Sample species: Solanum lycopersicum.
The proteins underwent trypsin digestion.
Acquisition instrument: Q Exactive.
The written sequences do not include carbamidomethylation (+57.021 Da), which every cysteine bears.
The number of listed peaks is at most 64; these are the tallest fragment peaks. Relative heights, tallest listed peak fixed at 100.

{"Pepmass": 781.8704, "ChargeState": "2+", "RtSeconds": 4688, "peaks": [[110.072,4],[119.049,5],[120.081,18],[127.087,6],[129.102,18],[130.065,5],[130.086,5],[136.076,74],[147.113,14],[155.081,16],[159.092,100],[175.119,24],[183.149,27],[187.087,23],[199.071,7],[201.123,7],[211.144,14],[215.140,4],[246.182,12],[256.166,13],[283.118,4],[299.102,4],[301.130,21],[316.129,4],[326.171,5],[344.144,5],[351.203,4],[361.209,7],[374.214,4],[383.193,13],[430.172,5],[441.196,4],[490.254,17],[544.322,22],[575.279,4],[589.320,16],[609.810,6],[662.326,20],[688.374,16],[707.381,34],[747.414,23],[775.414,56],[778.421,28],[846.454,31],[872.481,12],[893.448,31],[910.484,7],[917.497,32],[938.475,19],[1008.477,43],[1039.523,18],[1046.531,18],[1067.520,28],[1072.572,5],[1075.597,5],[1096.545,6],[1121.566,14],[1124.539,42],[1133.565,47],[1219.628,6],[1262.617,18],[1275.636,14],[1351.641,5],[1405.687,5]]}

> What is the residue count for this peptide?
Residue count: 15.

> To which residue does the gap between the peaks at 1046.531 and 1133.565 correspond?
A gap of 87.034 fits serine (S), residue mass 87.032.

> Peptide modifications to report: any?
No modification to report.

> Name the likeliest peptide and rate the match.
#1 GGWESEAASVVEDVK, 0.99

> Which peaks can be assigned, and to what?
159.092 W immonium | 775.414 y(7) | 1133.565 y(11) | 917.497 y(9) | 846.454 y(8) | 301.130 b(3) | 129.102 y(1)-H2O | 1262.617 y(12) | 1046.531 y(10) | 490.254 y(4) | 589.320 y(5) | 147.113 y(1) | 246.182 y(2) | 361.209 y(3) | 130.086 y(1)-NH3 | 344.144 int. VED | 430.172 b(4) | 283.118 b(3)-H2O

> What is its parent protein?
trans-cinnamate 4-monooxygenase (A0A3Q7H181), residues 148 to 162; number of other genes with the same peptide: 1.

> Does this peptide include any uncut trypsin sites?
No.